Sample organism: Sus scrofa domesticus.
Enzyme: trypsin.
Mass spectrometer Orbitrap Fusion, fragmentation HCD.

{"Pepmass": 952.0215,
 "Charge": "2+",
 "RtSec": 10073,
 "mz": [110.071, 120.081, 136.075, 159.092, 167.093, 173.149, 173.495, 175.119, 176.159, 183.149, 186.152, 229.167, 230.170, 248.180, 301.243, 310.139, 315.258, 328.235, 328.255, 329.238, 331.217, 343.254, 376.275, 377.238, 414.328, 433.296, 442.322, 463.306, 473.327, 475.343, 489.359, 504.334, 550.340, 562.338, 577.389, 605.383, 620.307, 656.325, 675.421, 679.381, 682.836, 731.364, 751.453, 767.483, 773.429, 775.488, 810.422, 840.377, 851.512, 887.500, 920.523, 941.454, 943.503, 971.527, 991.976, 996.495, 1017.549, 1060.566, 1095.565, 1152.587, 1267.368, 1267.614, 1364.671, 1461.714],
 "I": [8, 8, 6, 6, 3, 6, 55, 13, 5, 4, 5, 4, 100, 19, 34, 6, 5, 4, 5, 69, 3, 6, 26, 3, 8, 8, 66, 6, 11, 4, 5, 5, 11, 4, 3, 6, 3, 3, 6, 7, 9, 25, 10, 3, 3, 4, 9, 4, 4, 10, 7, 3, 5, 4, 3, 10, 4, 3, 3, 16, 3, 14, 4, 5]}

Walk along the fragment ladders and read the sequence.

Precursor at m/z 952.0215 and 2+, hence neutral mass 1902.028 Da.

Starting from water plus a proton (19.018), the y series reads from the C-terminus:
y1 376.275: +357.257 = K(+229.16)
y2 463.306: +87.031 = S
y3 550.340: +87.034 = S
y4 679.381: +129.041 = E
y5 810.422: +131.041 = M
y6 996.495: +186.073 = W
y7 1095.565: +99.070 = V
y8 1152.587: +57.022 = G
y9 1267.614: +115.027 = a mass that would fit D
y10 1364.671: +97.057 = P
y11 1461.714: +97.043 = P
What is left from the last y ion to MH+: 441.32 = a gap that fits L/I + V, after taking off the terminal +229.16 (order open)

From a start of one proton (1.007), the b ions read from the N-terminal end:
b1 329.238: +328.231 = V with the terminal +229.16
b2 442.322: +113.084 = L/I
b(n) 751.453: +309.131 = unidentified residues

So far the sequence reads (+229.16)-VLPP{115.027}GVWMESSK(+229.16), with masses in place of the unread parts. Leu and Ile weigh the same, so both are written L.

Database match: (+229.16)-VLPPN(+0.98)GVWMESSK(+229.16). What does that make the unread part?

The gap of 115.027 is N(+0.98), calculated 115.027.
Peptide mass: 1902.033 Da (calculated).

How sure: 99%
Marked peaks: 376.275 [y1+]; 463.306 [y2+]; 550.340 [y3+]; 679.381 [y4+]; 810.422 [y5+]; 996.495 [y6+]; 1095.565 [y7+]; 1152.587 [y8+]; 1267.614 [y9+]; 1364.671 [y10+]; 682.836 [y10++]; 1461.714 [y11+]; 731.364 [y11++]; 329.238 [b1+]; 442.322 [b2+]; 751.453 [b5+]; 301.243 [a1+]; 414.328 [a2+]; 943.503 [precursor-NH3++]; 310.139 [PPN(+0.98) internal]; 159.092 [immonium W]; 230.170 [intact tag]